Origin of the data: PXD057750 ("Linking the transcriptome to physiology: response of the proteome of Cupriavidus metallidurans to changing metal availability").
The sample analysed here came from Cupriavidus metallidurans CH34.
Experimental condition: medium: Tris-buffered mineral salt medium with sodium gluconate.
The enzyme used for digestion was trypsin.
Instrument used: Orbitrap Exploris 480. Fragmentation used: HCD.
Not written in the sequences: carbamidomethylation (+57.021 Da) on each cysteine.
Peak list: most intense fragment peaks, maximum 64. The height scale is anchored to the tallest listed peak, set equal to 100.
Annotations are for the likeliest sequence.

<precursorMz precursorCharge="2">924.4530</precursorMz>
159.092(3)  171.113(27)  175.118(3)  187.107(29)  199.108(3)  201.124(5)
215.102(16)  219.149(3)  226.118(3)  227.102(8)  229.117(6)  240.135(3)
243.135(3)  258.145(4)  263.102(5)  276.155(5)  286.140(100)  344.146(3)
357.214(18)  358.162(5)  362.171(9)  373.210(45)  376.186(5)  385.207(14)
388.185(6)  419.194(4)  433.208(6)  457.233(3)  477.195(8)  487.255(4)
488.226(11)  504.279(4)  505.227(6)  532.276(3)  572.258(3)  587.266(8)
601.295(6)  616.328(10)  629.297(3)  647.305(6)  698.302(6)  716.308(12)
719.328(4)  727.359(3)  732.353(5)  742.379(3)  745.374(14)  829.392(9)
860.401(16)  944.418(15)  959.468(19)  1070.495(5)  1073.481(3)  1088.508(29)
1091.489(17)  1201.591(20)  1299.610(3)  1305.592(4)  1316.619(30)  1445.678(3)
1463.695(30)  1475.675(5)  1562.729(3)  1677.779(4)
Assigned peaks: b2 = 171.113; internal DV-CO = 187.107; internal PE-CO = 199.108; internal ID-CO = 201.124; internal DV = 215.102; internal PE = 227.102; internal ID = 229.117; internal IE = 243.135; a3 = 258.145; internal FD = 263.102; y2 = 276.155; b3 = 286.140; internal EVD = 344.146; a4 = 357.214; internal DIE = 358.162; internal DVF = 362.171; y3 = 373.210; internal FDI = 376.186; b4 = 385.207; internal DVFD = 477.195; y4 = 488.226; a5 = 504.279; internal FDIE = 505.227; b5 = 532.276; y10++ = 601.295; y5 = 616.328; b6-H2O = 629.297; b6 = 647.305; y6-H2O = 727.359; y12++ = 732.353; b7-H2O = 742.379; y6 = 745.374; y7 = 860.401; y8 = 959.468; y9-H2O = 1070.495; y9 = 1088.508; y10 = 1201.591; y11-NH3 = 1299.610; y11 = 1316.619; y12-H2O = 1445.678; y12 = 1463.695; b13 = 1475.675; y14 = 1677.779
Sequence: GIDVFDIEVDEKDPEK
ID confidence: 99%
Modifications: none
Calculated monoisotopic mass: 1846.8836 Da
Share of listed intensity explained: 82%
Bonds covered: 13 of 15
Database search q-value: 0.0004
Observed mass: 1846.891 Da
Peptide ends: one end was not made by the enzyme
Stretches of unproven order: G1-I2, E15-K16